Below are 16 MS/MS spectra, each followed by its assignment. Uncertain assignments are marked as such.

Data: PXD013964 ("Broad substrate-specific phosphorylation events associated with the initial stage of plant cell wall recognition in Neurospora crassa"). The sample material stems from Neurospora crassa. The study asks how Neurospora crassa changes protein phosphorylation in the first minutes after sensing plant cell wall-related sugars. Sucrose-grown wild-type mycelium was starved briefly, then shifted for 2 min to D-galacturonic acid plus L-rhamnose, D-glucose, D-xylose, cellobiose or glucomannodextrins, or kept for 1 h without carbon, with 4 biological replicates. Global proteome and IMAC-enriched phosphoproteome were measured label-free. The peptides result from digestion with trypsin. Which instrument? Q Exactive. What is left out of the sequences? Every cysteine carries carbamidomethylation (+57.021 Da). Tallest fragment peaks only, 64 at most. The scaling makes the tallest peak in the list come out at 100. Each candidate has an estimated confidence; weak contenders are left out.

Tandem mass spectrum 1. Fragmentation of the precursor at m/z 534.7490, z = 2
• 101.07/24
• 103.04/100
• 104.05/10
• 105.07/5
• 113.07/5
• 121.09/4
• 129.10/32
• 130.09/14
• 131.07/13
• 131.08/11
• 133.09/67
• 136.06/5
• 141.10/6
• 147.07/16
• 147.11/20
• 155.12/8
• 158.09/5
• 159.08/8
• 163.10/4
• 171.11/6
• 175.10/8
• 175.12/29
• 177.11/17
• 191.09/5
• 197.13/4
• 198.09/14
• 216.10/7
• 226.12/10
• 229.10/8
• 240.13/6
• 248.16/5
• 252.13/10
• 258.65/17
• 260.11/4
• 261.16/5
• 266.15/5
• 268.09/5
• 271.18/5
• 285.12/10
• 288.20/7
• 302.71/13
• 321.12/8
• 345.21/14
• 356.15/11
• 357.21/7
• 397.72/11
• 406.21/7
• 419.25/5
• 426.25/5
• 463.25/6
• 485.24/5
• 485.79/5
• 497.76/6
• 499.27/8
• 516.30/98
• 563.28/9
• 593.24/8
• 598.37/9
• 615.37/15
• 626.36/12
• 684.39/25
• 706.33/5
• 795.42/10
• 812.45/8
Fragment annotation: 175.12: y1, 288.20: y2, 419.25: y3, 516.30: y4, 258.65: y4++, 615.37: y5, 159.08: b2, 158.09: y1-NH3, 271.18: y2-NH3, 499.27: y4-NH3, 684.39: y6-H3PO4, 812.45: y7-H3PO4, 356.15: b4-H3PO4, 131.08: a2, 101.07: imm. Q, 104.05: imm. M
Sequence: ASQS[+79.9663]VPMLR
ID confidence: 99%
Molecular formula: C41H74N13O16PS
Error: -0.0 ppm
Residues the ladder does not order: A1-S2, Q3-S4

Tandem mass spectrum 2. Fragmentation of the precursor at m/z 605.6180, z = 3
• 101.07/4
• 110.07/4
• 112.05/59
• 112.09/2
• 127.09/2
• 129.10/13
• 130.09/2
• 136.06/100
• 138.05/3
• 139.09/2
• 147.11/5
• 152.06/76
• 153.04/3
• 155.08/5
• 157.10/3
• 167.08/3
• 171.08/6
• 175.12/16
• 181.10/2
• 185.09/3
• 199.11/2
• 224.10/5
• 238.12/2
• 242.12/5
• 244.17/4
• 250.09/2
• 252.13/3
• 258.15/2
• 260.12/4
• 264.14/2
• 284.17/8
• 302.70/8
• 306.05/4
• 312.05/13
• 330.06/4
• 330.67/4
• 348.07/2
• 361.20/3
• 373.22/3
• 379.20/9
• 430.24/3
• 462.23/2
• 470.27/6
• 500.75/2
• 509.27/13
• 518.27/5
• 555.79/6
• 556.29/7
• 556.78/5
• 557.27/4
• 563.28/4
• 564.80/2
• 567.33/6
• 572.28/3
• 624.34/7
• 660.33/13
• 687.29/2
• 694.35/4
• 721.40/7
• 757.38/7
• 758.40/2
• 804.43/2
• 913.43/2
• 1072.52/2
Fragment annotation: 175.12: y1, 373.22: y3, 470.27: y4, 567.33: y5, 624.34: y6, 721.40: y7, 361.20: y7++, 284.17: b3, 913.43: b9, 804.43: y8-H3PO4, 101.07: imm. Q, 112.09: imm. R-NH3
Sequence: VPSTQSQNAT[+79.9663]PGPPPTR
ID confidence: 85%
Molecular formula: C73H120N23O29P
Error: -2.1 ppm
Residues the ladder does not order: V1-S3, T4-A9, P15-T16

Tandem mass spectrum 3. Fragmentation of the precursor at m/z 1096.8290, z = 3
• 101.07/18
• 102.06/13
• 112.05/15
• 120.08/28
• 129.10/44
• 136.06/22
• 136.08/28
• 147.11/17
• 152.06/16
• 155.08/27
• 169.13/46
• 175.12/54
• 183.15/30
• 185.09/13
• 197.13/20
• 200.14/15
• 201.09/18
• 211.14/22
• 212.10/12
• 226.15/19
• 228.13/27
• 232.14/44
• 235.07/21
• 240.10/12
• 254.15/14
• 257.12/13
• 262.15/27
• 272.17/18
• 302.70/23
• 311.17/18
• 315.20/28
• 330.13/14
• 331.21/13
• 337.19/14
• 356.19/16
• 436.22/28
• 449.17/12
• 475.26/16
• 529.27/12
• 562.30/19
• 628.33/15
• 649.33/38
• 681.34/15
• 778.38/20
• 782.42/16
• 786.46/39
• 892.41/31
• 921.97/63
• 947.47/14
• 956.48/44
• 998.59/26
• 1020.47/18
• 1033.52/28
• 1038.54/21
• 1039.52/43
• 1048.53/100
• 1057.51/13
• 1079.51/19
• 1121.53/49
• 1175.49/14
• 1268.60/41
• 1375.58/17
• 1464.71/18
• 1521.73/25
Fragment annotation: 175.12: y1, 232.14: y2, 331.21: y3, 475.26: y5, 562.30: y6, 649.33: y7, 778.38: y8, 892.41: y9, 1020.47: y10, 1121.53: y11, 1268.60: y12, 1464.71: y14, 1521.73: y15, 254.15: internal GPV, 356.19: internal VQQ, 101.07: imm. Q, 102.06: imm. E, 120.08: imm. F, 136.08: imm. Y
Sequence: ADSYQGS[+79.9663]PTQSPIVQQGPVFTQNESSGSVGR
ID confidence: 50%
Not ruled out: ADSYQGSPTQS[+79.9663]PIVQQGPVFTQNESSGSVGR [20%]; ADS[+79.9663]YQGSPTQSPIVQQGPVFTQNESSGSVGR [10%]; ADSY[+79.9663]QGSPTQSPIVQQGPVFTQNESSGSVGR [5%]
Positional isomers that this scan does not fully resolve.

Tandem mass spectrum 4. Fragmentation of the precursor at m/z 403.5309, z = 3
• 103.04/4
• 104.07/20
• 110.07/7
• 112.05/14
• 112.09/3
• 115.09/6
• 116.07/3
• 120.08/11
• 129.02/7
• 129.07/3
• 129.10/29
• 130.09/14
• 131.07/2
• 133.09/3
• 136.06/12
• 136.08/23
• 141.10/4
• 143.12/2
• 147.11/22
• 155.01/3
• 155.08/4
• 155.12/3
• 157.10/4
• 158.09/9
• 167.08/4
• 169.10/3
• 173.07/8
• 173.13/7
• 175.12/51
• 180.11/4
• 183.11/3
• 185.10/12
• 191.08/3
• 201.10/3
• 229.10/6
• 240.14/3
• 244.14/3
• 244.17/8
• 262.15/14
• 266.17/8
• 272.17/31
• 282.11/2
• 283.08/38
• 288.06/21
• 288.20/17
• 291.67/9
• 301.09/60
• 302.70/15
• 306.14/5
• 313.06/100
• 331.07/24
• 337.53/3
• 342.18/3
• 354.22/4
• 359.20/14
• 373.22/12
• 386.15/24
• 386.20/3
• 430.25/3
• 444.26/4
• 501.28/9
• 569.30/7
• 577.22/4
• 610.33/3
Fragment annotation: 175.12: y1, 262.15: y2, 359.20: y3, 180.11: y3++, 430.25: y4, 501.28: y5, 244.14: b2, 158.09: y1-NH3, 342.18: y3-NH3, 577.22: b5-H2O, 610.33: b6-H3PO4, 112.09: imm. R-NH3
Sequence: SRS[+79.9663]PSLAAPSR
ID confidence: 70%
Not ruled out: SRSPS[+79.9663]LAAPSR [20%]
Positional isomers that this scan does not fully resolve.

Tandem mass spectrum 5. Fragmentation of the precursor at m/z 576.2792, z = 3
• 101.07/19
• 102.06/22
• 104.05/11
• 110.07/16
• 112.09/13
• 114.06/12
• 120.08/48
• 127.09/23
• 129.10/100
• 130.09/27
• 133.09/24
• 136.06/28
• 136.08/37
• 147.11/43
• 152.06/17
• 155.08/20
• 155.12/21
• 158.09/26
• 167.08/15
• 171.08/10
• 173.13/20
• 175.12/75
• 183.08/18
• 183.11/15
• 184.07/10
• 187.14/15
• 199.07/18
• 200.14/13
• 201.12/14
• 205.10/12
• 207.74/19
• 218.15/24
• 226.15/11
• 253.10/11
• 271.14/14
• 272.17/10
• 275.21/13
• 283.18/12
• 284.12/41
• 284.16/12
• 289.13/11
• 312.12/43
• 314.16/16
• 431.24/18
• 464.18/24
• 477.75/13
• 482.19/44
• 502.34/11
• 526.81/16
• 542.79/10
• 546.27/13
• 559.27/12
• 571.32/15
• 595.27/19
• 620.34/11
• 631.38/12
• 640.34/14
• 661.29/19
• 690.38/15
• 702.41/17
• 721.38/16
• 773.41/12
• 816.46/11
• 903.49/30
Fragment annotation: 147.11: y1, 275.21: y2, 502.34: y4, 631.38: y5, 702.41: y6, 816.46: y7, 903.49: y8, 114.06: b1, 129.10: y1-H2O, 130.09: y1-NH3, 183.08: b2-H3PO4, 312.12: b3-H3PO4, 102.06: imm. E
Sequence: [+42.0106]-AS[+79.9663]ESTILSNAENLKK
ID confidence: 80%
Not ruled out: [+42.0106]-ASEST[+79.9663]ILSNAENLKK [10%]; [+42.0106]-ASES[+79.9663]TILSNAENLKK [5%]
Positional isomers that this scan does not fully resolve.

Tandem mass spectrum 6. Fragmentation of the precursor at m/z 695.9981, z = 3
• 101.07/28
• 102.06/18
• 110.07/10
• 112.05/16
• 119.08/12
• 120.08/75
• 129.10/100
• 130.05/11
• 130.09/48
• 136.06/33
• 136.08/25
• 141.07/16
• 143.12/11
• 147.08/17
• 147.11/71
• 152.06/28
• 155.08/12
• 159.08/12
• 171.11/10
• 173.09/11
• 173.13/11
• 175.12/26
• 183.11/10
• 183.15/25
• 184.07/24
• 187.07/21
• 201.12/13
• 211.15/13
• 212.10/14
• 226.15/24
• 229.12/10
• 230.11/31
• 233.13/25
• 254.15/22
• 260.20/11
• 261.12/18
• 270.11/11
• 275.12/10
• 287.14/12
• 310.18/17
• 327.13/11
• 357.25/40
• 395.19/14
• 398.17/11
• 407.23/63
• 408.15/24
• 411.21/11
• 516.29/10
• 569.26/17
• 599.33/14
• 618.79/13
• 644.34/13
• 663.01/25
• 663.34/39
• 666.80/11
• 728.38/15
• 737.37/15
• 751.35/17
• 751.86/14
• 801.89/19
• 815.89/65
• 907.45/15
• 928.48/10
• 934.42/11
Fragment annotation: 147.11: y1, 310.18: y2, 407.23: y3, 187.07: b2, 129.10: y1-H2O, 130.09: y1-NH3, 147.08: y2-NH3++, 934.42: y8-H3PO4, 644.34: y11-H3PO4++, 270.11: b3-H2O, 398.17: b4-H2O, 159.08: a2, 663.34: precursor-H3PO4+++, 101.07: imm. Q, 136.08: imm. Y
Sequence: ADTQVVSPKKS[+79.9663]LDDDPYK
ID confidence: 85%
Molecular formula: C87H141N22O35P
Error: +2.7 ppm
Residues the ladder does not order: A1-D2, T3-D15

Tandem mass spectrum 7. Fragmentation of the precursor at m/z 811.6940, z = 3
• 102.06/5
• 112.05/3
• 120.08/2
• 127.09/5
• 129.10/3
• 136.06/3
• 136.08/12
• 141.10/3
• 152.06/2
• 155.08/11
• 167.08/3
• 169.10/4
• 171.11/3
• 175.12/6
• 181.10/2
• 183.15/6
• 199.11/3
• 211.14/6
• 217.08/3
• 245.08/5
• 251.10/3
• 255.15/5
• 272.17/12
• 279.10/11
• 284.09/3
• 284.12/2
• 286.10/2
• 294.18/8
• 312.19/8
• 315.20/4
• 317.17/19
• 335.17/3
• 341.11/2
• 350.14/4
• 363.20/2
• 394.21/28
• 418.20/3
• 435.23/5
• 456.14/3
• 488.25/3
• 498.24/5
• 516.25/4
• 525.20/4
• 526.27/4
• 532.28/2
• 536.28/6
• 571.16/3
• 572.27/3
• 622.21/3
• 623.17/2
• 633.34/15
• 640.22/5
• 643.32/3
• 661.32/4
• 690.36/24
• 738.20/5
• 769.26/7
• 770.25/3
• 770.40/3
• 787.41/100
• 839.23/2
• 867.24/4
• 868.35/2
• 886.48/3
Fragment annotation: 175.12: y1, 272.17: y2, 255.15: y2-NH3, 526.27: y6-H3PO4, 120.08: imm. F
Sequence: TTTTMMMPASSSFIPPQGGGT[+79.9663]PR
ID confidence: 30%
Not ruled out: TTTTMMMPASSS[+79.9663]FIPPQGGGTPR [10%]; TTTTMMMPASS[+79.9663]SFIPPQGGGTPR [5%]; TTTTMMMPAS[+79.9663]SSFIPPQGGGTPR [5%]
Positional isomers that this scan does not fully resolve.

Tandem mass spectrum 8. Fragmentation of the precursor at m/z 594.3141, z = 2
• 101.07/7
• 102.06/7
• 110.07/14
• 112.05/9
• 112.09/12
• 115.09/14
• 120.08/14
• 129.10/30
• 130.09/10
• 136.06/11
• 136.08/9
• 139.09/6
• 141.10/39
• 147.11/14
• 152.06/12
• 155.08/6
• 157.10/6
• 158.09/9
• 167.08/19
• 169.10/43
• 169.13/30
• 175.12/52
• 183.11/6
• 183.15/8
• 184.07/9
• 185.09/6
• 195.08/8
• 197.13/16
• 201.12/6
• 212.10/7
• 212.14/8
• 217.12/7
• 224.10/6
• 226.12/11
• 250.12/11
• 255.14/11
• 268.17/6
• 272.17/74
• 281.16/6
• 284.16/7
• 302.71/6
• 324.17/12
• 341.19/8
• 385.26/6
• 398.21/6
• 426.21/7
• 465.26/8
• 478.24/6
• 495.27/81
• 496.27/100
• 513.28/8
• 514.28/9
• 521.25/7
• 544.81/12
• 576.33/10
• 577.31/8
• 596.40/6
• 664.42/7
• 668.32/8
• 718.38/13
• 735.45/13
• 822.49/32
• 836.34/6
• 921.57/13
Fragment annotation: 175.12: y1, 272.17: y2, 385.26: y3, 169.10: b2, 268.17: b3, 158.09: y1-NH3, 255.14: y2-NH3, 664.42: y6-H3PO4, 735.45: y7-H3PO4, 822.49: y8-H3PO4, 141.10: a2, 284.16: internal PVS, 112.09: imm. R-NH3
Sequence: APVSAS[+79.9663]PLLPR
ID confidence: 98%
Molecular formula: C50H87N14O17P
Error: +2.1 ppm
Residues the ladder does not order: A1-P2, S4-L8

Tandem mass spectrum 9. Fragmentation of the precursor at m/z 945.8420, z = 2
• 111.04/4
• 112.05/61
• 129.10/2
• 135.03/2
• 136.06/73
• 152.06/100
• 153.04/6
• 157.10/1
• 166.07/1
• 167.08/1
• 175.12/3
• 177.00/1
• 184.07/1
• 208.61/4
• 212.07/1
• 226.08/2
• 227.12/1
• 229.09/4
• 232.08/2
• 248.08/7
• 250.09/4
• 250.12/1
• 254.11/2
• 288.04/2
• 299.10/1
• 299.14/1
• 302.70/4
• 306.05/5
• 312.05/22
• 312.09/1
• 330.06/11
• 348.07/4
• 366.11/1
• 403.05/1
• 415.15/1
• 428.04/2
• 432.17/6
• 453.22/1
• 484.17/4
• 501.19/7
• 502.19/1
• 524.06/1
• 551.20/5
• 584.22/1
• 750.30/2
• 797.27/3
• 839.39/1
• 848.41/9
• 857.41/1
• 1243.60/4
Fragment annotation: 432.17: y4, 797.27: y7, 229.09: b2, 415.15: y4-NH3, 501.19: y5-H3PO4, 212.07: b2-NH3, 299.10: b3-NH3, 584.22: b7-NH3
Sequence: NNSGGNGDQYSPTS[+79.9663]PSND
ID confidence: 55%

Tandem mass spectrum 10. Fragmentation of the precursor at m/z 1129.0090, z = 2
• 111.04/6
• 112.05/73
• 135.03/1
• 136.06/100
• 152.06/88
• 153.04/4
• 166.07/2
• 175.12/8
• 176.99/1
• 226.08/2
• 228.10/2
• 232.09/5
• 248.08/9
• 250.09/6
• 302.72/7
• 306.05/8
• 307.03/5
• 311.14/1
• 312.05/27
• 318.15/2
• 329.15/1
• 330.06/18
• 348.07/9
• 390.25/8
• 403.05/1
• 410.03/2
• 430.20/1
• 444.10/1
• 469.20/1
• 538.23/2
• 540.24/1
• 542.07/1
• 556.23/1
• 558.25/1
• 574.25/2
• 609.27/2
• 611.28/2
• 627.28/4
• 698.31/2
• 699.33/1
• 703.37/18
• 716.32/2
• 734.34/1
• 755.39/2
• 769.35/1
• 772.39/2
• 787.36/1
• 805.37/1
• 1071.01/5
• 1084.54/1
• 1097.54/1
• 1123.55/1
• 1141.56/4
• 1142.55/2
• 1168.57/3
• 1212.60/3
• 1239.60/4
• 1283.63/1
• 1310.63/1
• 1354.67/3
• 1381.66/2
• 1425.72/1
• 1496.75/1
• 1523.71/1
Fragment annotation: 175.12: y1, 390.25: y3, 703.37: y6, 1523.71: y16, 734.34: b9, 805.37: b10, 772.39: y7-H3PO4, 1084.54: y11-H3PO4, 1141.56: y12-H3PO4, 611.28: y12-H2O++, 1212.60: y13-H3PO4, 1283.63: y14-H3PO4, 1354.67: y15-H3PO4, 1425.72: y16-H3PO4, 1496.75: y17-H3PO4, 228.10: b3-H2O, 329.15: b4-H2O, 430.20: b5-H2O, 574.25: b7-H2O, 716.32: b9-H2O, 787.36: b10-H2O
Sequence: ASSTTGSAAAAAAGGGPTS[+79.9663]PSESKR
ID confidence: 85%
Molecular formula: C86H146N29O40P
Error: +0.7 ppm
Residues the ladder does not order: A1-A9, A11-S19, P20-E22, S23-K24

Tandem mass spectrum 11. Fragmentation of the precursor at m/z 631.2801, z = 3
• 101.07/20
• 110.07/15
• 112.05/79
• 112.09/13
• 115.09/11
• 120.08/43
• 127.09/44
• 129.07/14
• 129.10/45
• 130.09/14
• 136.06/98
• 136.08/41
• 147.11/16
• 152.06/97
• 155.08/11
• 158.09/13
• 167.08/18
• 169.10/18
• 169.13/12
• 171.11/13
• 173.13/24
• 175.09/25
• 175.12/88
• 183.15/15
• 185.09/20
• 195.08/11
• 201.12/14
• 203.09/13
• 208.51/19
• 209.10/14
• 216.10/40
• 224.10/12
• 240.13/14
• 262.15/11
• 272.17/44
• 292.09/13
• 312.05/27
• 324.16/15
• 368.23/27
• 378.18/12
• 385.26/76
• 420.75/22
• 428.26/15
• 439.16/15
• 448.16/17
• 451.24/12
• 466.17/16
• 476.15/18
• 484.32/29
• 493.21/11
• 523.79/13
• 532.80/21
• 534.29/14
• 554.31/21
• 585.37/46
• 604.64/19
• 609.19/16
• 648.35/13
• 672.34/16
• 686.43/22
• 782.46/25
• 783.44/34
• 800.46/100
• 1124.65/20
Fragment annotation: 175.12: y1, 385.26: y3, 484.32: y4, 585.37: y5, 800.46: y7, 158.09: y1-NH3, 782.46: y7-H2O, 783.44: y7-NH3, 609.19: b6-H3PO4, 101.07: imm. Q, 112.09: imm. R-NH3
Sequence: S[+79.9663]S[+79.9663]TGVDGQTVNTTVPIR
ID confidence: 30%
Not ruled out: SS[+79.9663]T[+79.9663]GVDGQTVNTTVPIR [25%]; S[+79.9663]ST[+79.9663]GVDGQTVNTTVPIR [15%]; SS[+79.9663]TGVDGQT[+79.9663]VNTTVPIR [10%]
Positional isomers that this scan does not fully resolve.

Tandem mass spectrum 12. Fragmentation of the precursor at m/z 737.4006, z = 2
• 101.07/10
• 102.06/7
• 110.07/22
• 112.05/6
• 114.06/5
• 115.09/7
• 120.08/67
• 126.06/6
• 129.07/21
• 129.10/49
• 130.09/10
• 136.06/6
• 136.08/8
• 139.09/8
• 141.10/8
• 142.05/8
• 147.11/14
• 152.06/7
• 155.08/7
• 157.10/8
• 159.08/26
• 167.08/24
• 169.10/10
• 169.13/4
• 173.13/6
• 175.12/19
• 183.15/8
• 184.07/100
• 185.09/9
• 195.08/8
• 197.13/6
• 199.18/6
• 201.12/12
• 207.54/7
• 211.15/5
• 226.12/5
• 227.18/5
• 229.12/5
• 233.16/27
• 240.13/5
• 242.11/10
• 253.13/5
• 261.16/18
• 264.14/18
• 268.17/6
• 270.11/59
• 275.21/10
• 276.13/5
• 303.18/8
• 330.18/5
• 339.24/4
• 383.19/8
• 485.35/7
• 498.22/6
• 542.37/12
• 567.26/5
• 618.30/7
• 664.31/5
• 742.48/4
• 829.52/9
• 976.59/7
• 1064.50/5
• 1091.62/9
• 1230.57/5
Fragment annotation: 175.12: y1, 303.18: y3, 1091.62: y9, 270.11: b3, 383.19: b4, 195.08: b2-H2O, 185.09: a2, 242.11: a3
Sequence: DPGLT[+79.9663]IKPRLGAR
ID confidence: 60%

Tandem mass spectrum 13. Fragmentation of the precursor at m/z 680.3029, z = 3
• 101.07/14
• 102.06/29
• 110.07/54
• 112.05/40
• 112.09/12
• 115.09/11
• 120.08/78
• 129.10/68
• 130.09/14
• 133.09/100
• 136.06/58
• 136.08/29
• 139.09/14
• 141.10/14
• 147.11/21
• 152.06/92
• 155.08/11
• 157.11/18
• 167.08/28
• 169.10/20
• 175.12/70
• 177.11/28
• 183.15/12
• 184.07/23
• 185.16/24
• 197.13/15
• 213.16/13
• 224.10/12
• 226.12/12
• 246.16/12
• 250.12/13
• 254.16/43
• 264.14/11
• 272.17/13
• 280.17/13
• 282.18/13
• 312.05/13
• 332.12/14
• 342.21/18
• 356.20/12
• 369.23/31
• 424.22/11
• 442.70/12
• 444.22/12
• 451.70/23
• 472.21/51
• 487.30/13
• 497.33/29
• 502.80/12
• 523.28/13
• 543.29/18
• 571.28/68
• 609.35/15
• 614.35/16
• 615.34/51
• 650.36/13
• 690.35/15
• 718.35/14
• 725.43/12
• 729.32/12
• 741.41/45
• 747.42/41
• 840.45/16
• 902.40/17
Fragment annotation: 175.12: y1, 246.16: y2, 487.30: y4, 650.36: y5, 747.42: y6, 213.16: b2, 157.11: y1-H2O, 282.18: b3-H3PO4, 185.16: a2, 101.07: imm. Q, 110.07: imm. H, 112.09: imm. R-NH3, 136.08: imm. Y
Sequence: VLS[+79.9663]PM[+15.9949]HIHNS[+79.9663]PYQLAR
ID confidence: 90%
Molecular formula: C83H133N25O29P2S
Error: -1.4 ppm
Residues the ladder does not order: V1-L2, S3-S10, Q13-L14

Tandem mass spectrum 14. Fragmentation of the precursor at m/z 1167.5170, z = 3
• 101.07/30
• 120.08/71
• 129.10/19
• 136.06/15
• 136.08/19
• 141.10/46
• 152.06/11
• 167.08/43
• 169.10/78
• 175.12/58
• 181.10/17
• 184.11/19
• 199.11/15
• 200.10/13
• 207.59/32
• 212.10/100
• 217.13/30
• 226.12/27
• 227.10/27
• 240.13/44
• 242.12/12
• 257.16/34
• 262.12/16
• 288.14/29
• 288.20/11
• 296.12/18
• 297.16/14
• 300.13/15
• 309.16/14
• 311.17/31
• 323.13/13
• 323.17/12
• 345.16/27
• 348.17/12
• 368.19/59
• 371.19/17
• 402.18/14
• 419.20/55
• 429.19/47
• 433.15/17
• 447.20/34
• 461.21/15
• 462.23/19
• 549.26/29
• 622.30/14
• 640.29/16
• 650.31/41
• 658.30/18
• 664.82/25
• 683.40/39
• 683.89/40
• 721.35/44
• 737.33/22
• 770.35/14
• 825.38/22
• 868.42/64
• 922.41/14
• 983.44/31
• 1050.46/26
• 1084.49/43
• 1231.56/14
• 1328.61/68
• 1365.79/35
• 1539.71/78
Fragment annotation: 175.12: y1, 462.23: y4, 549.26: y5, 650.31: y6, 721.35: y7, 868.42: y8, 983.44: y9, 1084.49: y10, 1231.56: y11, 1328.61: y12, 664.82: y12++, 1539.71: y14, 770.35: y14++, 262.12: b3, 447.20: b6, 658.30: b9, 825.38: y15-H2O++, 429.19: b6-H2O, 640.29: b9-H2O, 737.33: b10-H2O, 419.20: a6, 212.10: internal PGG, 226.12: internal GAP, 240.13: internal PAA, 297.16: internal QPA, 309.16: internal PNP, 368.19: internal QPAA, 461.21: internal PFTD, 101.07: imm. Q, 120.08: imm. F
Sequence: GGFGGAPGGPPS[+79.9663]FDANQPAAQPNPFTDFATSGTER
ID confidence: 90%
Molecular formula: C150H215N42O54P
Error: +5.3 ppm
Residues the ladder does not order: G1-F3, G4-A6, P7-G9, P10-Q21, P22-N23, G32-E34

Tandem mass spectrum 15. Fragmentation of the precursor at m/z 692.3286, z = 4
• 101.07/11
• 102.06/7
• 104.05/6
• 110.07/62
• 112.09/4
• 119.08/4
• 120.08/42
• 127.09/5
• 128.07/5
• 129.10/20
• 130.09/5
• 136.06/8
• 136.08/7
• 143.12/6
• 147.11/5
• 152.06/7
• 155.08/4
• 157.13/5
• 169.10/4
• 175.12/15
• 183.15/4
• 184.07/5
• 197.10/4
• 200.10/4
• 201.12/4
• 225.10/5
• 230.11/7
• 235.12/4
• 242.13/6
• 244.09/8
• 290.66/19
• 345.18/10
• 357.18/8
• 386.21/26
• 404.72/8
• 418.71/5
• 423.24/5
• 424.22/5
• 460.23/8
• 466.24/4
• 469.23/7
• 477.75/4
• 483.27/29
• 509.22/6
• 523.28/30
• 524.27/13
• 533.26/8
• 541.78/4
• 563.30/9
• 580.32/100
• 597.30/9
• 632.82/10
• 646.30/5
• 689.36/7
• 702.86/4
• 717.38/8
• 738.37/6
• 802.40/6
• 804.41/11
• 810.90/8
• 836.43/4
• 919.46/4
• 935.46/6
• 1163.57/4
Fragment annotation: 175.12: y1, 483.27: y4, 242.13: y4++, 580.32: y5, 290.66: y5++, 717.38: y6, 804.41: y7, 935.46: y8, 1163.57: y10, 702.86: y12++, 738.37: y13++, 230.11: b2, 386.21: b3, 523.28: b4, 466.24: y4-NH3, 563.30: y5-NH3, 345.18: b6-H3PO4++, 418.71: b7-H3PO4++, 469.23: b8-H3PO4++, 509.22: b8-H2O++, 533.26: b9-H3PO4++, 597.30: b10-H3PO4++, 632.82: b11-H3PO4++, 810.90: b14-H3PO4++, 197.10: internal SH-CO, 200.10: internal QA, 225.10: internal SH, 235.12: internal HP, 244.09: internal QD, 357.18: internal IQD, 101.07: imm. Q, 104.05: imm. M, 110.07: imm. H, 112.09: imm. R-NH3, 120.08: imm. F
Sequence: TQRHPS[+79.9663]FTQQAIQDLMSHPPPNR
ID confidence: 85%
Not ruled out: TQRHPSFT[+79.9663]QQAIQDLMSHPPPNR [15%]
Positional isomers that this scan does not fully resolve.
Molecular formula: C115H181N38O38PS
Error: -0.2 ppm
Residues the ladder does not order: T1-Q2, P5-Q10, I12-Q13, D14-L15, P20-N22

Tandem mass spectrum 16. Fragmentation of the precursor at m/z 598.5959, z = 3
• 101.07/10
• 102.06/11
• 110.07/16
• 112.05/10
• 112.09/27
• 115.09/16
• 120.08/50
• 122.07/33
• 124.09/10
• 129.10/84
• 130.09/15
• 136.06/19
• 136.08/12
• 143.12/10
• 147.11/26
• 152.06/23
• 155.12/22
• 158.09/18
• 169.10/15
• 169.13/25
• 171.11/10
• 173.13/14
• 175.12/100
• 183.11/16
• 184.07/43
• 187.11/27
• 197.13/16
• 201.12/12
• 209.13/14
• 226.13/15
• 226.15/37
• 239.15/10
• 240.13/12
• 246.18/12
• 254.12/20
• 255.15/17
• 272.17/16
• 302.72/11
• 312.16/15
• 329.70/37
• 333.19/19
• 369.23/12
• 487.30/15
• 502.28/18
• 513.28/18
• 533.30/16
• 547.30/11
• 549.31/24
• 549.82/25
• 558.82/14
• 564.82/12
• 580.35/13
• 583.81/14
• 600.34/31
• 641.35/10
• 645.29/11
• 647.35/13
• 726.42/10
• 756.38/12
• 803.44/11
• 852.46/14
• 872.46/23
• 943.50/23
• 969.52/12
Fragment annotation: 175.12: y1, 333.19: y3, 533.30: y5, 647.35: y6, 645.29: b5, 158.09: y1-NH3, 110.07: imm. H, 112.09: imm. R-NH3, 120.08: imm. F
Sequence: RHS[+79.9663]LAS[+79.9663]SFTNSIASR
ID confidence: 35%
Not ruled out: RHS[+79.9663]LASS[+79.9663]FTNSIASR [30%]; RHS[+79.9663]LASSFT[+79.9663]NSIASR [20%]
Positional isomers that this scan does not fully resolve.